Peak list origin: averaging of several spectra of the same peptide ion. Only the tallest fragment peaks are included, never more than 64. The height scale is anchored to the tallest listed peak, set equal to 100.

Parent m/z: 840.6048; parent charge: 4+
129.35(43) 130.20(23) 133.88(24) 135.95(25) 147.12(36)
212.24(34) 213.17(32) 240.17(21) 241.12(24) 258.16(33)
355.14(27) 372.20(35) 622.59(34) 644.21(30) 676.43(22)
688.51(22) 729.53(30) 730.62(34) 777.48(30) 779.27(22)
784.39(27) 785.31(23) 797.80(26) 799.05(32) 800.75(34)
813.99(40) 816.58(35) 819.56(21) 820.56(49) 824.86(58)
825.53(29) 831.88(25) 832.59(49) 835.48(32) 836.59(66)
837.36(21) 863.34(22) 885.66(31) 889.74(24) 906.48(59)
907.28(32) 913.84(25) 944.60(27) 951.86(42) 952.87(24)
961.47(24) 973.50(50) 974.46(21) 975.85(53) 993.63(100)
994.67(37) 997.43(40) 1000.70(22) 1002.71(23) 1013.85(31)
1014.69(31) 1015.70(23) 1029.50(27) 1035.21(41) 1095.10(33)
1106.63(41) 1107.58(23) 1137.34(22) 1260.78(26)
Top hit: C(cam)PNASNPFHM(ox)C(cam)AQYC(cam)FDHLSETAQTSAAK (confidence 0.99)
Chemical formula: C140H207N41O48S4 | Cleavages seen: 13 of 28 | Order not shown by the fragments: C1-P2, S5-N6, P7-H9, M10-C11, A12-D17, A23-A28
Peak identities: y1 (147.12) | b2-H2O (240.17) | b2 (258.16) | b3-NH3 (355.14) | b3 (372.20) | y12++ (622.59) | b6 (644.21) | y7 (676.43) | y8 (777.48) | y20+++ (779.27) | y9 (906.48) | y9 13C (907.28) | y25+++ (973.50) | y10 (993.63) | y10 13C (994.67) | y18++ (1014.69) | y27+++ (1035.21) | y11 (1106.63) | y11 13C (1107.58)

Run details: The sample comes from Zea mays. The data were collected using HCD fragmentation. MS2 resolution: low (0.5 m/z tolerance).